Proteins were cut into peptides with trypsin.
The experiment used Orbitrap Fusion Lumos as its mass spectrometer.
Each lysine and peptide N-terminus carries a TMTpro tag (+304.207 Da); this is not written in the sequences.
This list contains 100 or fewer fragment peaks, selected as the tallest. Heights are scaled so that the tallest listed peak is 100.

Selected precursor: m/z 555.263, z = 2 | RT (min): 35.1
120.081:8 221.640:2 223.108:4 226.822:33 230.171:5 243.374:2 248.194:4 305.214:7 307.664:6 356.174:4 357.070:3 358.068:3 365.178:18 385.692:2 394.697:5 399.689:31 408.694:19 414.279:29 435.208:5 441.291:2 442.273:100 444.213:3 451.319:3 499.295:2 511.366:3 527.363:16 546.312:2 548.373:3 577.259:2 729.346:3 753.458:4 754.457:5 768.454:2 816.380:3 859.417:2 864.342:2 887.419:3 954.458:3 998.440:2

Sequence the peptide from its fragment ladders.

The precursor at m/z 555.263, charge 2+, has a neutral mass of 1108.511 Da.

b ladder from the N-terminus, baseline proton = 1.007:
b1 442.273: +441.266 = H with the terminal +304.21
b2 499.295: +57.022 = G
b4 729.346: +230.051 = a gap consistent with D + D
b5 816.380: +87.034 = S
b6 887.419: +71.039 = A
Remaining mass between the last b ion and MH+ - H2O: 204.09 = a mass that would fit F + G

Reading, N- to C-terminus: HG(230.051 Da)SA(204.09 Da) (unresolved stretches are given as masses).

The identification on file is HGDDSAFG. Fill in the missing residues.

Gap 230.051 -> DD (230.054)
Gap 204.09 -> FG (204.090)
Total: 1108.511 Da calculated, 1108.511 Da from the precursor.

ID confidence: 95%
Annotated peaks:
120.081	Imm-F
223.108	y2
305.214	cleaved tag
356.174	b4-H2O^2+
365.178	b4^2+
399.689	b5-H2O^2+
408.694	b5^2+
414.279	a1
435.208	b6-H2O^2+
442.273	b1
444.213	b6^2+
499.295	b2
729.346	b4
816.380	b5
859.417	a6
887.419	b6